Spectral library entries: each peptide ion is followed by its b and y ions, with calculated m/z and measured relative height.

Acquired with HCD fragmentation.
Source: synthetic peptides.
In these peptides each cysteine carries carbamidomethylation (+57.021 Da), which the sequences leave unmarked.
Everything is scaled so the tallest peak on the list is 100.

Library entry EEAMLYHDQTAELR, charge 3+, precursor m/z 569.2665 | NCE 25
175.12	2	y1
259.09	7	b2
288.20	9	y2
330.13	3	b3
417.25	2	y3
485.24	35	y8^2+
488.28	10	y4
566.77	84	y9^2+
589.33	6	y5
623.31	100	y10^2+
688.84	38	y11^2+
717.39	4	y6
724.35	56	y12^2+
788.87	6	y13^2+
832.42	16	y7
969.47	7	y8

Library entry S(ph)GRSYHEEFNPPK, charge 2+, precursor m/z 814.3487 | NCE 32
147.11	3	y1
244.17	22	y2
341.22	100	y3
381.13	3	b3
449.17	1	b7^2+
455.26	7	y4
513.69	3	b8^2+
587.22	3	b9^2+
602.33	4	y5
692.77	3	b11^2+
730.85	13	y12^2+
768.28	1	b6
860.41	3	y7
897.33	2	b7
997.47	2	y8
1026.37	2	b8
1160.54	1	y9
1173.44	4	b9
1247.57	3	y10
1287.48	12	b10

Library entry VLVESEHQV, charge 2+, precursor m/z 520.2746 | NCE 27
213.16	65	b2
246.14	1	y2
312.23	8	b3
383.20	6	y3
414.20	10	y7^2+
441.27	2	b4
461.74	2	b8^2+
470.74	4	y8^2+
512.25	3	y4
599.28	22	y5
728.32	45	y6
827.39	100	y7
922.46	1	b8
940.47	14	y8

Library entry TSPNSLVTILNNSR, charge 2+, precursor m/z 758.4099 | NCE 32
175.12	4	y1
189.09	4	b2
262.15	3	y2
376.19	5	y3
490.24	15	y4
600.30	3	b6
603.32	35	y5
664.37	31	y12^2+
699.37	4	b7
716.40	22	y6
817.45	100	y7
916.52	80	y8
1029.61	24	y9
1116.64	26	y10
1230.68	16	y11
1327.73	11	y12

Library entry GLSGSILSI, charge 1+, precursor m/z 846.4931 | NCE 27
171.11	5	b2
219.13	18	y2
258.14	17	b3
315.17	11	b4
332.22	14	y3
402.20	60	b5
445.30	9	y4
515.28	100	b6
532.33	3	y5
589.36	3	y6
628.37	60	b7
676.39	9	y7
715.40	34	b8

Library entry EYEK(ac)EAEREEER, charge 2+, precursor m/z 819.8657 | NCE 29
175.12	62	y1
293.11	12	b2
304.16	100	y2
433.20	15	y3
459.72	16	y7^2+
562.25	7	y4
609.29	49	y9^2+
673.81	4	y10^2+
718.35	18	y5
755.34	43	y11^2+
1206.53	7	b9
1335.57	46	b10
1464.61	22	b11

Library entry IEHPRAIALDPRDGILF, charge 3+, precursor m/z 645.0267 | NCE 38
166.09	37	y1
243.13	7	b2
279.17	10	y2
317.18	2	b5^2+
352.70	4	b6^2+
380.19	13	b3
409.24	2	b7^2+
444.76	3	b8^2+
523.29	1	y9^2+
558.81	3	b10^2+
633.35	2	b5
704.38	3	b6
720.40	4	y6
742.90	2	b13^2+
771.41	9	b14^2+
777.44	8	y14^2+
817.47	100	b7
827.95	7	b15^2+
845.97	4	y15^2+
884.50	2	b16^2+
888.51	5	b8
910.49	2	y16^2+
1116.62	58	b10

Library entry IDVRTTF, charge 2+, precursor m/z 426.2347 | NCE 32
166.09	13	y1
229.12	9	b2
267.13	1	y2
484.29	2	b4
524.28	9	y4
585.34	2	b5
623.35	64	y5
686.38	4	b6
738.38	100	y6

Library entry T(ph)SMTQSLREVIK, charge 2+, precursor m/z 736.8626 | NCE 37
147.11	47	y1
260.20	26	y2
269.05	2	b2
359.27	4	y3
400.09	2	b3
486.80	3	y8^2+
488.31	3	y4
537.32	20	y9^2+
602.84	10	y10^2+
644.41	12	y5
646.36	21	y11^2+
757.49	13	y6
844.53	46	y7
972.58	38	y8
1073.63	100	y9
1204.67	14	y10
1291.70	19	y11

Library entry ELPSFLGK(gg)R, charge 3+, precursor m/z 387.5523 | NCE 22
175.12	1	y1
209.13	1	y2^2+
237.64	2	y3^2+
243.13	6	b2
294.18	3	y4^2+
367.72	2	y5^2+
411.24	4	y6^2+
417.26	3	y2
459.76	100	y7^2+
474.28	18	y3
587.36	8	y4
734.43	8	y5
821.46	7	y6

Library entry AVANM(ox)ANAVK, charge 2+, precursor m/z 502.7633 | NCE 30
147.11	31	y1
171.11	56	b2
242.15	8	b3
246.18	6	y2
317.22	8	y3
382.19	12	y7^2+
417.71	15	y8^2+
431.26	10	y4
467.24	6	y9^2+
502.30	100	y5
649.33	16	y6
688.31	4	b7
763.38	28	y7
834.41	89	y8